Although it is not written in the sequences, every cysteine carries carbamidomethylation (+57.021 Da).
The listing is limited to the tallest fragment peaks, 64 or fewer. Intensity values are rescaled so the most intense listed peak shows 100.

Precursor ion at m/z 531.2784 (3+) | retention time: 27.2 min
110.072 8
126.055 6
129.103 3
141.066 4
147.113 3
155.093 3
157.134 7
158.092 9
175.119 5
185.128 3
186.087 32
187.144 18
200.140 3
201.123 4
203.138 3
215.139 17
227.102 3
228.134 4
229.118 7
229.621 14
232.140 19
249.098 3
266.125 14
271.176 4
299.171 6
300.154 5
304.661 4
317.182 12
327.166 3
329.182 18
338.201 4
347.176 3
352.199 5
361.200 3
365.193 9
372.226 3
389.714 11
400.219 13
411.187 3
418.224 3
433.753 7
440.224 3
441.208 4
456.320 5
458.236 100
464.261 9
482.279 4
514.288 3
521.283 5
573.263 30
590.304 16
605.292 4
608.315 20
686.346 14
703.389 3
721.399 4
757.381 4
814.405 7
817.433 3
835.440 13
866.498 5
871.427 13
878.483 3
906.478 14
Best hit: HQVVGSLGGAIDPEGR (prob. 0.99)
Molecular formula: C67H110N22O23 | Calculated monoisotopic mass: 1590.8114 Da | Mass error: +1.2 ppm | Share of listed intensity explained: 75% | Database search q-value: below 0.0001 | Protein: Uncharacterized protein (MXAN_4641, Q1D3G6) | Location: 495-510 | Organism: Myxococcus xanthus | Observed mass: 1590.813 Da | Stretches of unproven order: H1-Q2, P13-E14
Peak labels:
  175.119 y1
  232.140 y2
  458.236 y4
  229.621 y4^2
  573.263 y5
  686.346 y6
  757.381 y7
  814.405 y8
  871.427 y9
  266.125 b2
  365.193 b3
  464.261 b4
  521.283 b5
  608.315 b6
  304.661 b6^2
  721.399 b7
  361.200 b7^2
  389.714 b8^2
  835.440 b9
  418.224 b9^2
  906.478 b10
  158.092 y1-NH3
  440.224 y4-H2O
  441.208 y4-NH3
  249.098 b2-NH3
  590.304 b6-H2O
  703.389 b7-H2O
  352.199 b7-H2O^2
  817.433 b9-H2O
  878.483 a10
  157.134 int(AI-CO)
  185.128 int(AI)
  186.087 int(GGA)
  200.140 int(QV-CO)
  201.123 int(SL)
  227.102 int(PE)
  228.134 int(QV)
  229.118 int(ID)
  299.171 int(LGGA)
  300.154 int(AID)
  110.072 imm H

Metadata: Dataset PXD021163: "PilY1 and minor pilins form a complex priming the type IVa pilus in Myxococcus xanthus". Material from Myxococcus xanthus DK 1622 was analysed. Experimental condition: strain: DK1622 derivative. The enzyme used for digestion was trypsin. For these measurements the instrument was Q Exactive.